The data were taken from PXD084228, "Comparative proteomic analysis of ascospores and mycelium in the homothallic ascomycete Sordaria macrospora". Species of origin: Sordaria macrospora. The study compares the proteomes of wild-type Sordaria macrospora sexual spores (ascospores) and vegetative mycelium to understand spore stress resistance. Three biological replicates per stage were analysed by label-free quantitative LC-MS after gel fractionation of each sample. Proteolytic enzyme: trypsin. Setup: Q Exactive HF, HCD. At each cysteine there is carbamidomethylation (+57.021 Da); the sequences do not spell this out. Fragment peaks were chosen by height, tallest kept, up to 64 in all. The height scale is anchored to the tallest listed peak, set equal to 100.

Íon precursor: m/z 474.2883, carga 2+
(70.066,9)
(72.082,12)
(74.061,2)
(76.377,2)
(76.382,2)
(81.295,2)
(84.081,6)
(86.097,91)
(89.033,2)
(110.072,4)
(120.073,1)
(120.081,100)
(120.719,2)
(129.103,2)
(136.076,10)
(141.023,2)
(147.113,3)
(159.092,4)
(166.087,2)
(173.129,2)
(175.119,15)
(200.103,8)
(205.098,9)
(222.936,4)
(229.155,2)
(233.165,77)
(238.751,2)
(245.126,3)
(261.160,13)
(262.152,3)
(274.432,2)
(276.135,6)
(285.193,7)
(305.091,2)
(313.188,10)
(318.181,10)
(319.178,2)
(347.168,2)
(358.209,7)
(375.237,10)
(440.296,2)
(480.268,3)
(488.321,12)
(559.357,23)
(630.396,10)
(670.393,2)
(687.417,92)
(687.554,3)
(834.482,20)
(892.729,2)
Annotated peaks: 175.119 -> y1 +R | 262.152 -> y2 +S | 375.237 -> y3 +L | 488.321 -> y4 +I | 559.357 -> y5 +A | 630.396 -> y6 +A | 687.417 -> y7 +G | 834.482 -> y8 +F | 261.160 -> b2 +LF | 318.181 -> b3 +G | 245.126 -> y2-NH3 | 358.209 -> y3-NH3 | 670.393 -> y7-NH3 | 233.165 -> a2 | 200.103 -> int GAA | 205.098 -> int FG | 276.135 -> int FGA | 313.188 -> int GAAI | 86.097 -> Imm-L/I | 120.081 -> Imm-F
Interpretation: LFGAAILSR [99%]
Formula: C44H74N12O11 | Precursor error: +2.2 ppm | Intensity explained: 84% | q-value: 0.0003 | Protein: CMP/dCMP-type deaminase domain-containing protein (SMACR_00718, A0A8S9A6B5) | Protein positions: 49-57 | Observed mass: 946.562 Da | Order taken from the database: none